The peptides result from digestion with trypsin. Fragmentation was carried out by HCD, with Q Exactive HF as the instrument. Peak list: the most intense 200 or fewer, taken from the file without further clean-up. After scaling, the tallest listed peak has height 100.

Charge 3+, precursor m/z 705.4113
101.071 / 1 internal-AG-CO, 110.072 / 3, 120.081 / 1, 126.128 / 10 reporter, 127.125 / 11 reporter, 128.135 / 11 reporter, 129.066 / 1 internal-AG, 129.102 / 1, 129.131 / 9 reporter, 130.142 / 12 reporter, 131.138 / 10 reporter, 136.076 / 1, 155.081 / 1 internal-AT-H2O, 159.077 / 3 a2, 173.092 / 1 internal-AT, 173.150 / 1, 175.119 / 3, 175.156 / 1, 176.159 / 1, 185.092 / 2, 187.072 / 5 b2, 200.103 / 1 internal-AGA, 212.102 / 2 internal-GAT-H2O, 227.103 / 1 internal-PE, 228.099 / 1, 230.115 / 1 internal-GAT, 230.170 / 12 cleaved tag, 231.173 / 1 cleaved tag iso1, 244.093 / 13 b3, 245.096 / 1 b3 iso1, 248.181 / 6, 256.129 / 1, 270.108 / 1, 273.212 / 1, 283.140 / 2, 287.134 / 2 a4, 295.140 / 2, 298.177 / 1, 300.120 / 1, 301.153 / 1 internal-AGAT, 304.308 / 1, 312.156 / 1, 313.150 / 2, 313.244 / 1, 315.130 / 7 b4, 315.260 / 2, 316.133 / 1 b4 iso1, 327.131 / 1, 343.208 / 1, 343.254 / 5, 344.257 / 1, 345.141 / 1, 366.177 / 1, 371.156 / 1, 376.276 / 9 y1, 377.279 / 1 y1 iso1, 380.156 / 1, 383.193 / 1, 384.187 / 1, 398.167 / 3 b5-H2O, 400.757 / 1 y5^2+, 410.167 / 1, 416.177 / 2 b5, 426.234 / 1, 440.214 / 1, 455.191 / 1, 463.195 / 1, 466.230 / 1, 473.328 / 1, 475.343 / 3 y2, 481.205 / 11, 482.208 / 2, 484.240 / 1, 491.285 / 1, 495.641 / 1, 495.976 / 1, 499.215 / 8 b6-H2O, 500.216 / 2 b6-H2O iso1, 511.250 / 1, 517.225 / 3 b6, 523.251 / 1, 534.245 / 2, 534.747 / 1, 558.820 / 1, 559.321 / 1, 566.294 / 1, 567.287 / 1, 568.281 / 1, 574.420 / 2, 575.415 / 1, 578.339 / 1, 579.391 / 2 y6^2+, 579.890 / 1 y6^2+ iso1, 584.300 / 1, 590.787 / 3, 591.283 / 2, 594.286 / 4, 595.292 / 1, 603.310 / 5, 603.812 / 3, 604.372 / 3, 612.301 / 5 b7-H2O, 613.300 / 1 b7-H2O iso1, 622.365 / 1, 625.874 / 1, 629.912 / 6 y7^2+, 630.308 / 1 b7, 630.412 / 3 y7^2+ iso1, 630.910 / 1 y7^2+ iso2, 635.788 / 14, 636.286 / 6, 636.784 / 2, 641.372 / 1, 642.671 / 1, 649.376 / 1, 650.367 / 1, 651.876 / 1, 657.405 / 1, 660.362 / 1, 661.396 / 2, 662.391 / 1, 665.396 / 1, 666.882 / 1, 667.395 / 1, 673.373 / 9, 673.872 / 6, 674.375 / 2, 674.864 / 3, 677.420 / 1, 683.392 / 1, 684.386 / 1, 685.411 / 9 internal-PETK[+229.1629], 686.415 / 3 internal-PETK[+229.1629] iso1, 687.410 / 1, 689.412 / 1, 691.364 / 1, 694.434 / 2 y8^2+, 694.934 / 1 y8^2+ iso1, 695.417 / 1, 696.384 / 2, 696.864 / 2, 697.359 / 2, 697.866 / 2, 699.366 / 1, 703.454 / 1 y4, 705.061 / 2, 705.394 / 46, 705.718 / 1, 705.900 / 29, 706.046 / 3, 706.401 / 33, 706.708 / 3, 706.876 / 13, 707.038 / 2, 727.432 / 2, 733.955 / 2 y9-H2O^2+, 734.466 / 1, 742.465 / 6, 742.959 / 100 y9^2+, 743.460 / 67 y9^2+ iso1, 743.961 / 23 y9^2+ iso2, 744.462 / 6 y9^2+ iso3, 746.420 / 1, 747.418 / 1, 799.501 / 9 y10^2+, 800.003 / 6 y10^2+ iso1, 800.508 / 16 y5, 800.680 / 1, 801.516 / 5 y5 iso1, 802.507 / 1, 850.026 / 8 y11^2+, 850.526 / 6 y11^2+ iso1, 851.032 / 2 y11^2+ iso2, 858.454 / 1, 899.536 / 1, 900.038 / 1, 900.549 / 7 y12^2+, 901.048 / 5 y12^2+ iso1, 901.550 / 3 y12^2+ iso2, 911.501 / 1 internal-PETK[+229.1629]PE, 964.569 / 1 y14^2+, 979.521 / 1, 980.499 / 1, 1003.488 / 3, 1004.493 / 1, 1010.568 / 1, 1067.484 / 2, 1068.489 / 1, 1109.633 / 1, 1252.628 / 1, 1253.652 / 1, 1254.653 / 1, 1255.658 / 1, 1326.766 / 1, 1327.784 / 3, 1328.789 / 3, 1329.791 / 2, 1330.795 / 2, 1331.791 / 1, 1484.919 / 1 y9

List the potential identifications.
1) DAGATTIPETK[+229.1629]PEVVK[+229.1629]: very strong

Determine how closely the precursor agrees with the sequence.
Since the calculated m/z is 705.4085, the error works out to +4.0 ppm.

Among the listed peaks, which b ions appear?
b2, b3, b4, b5, b6 and b7.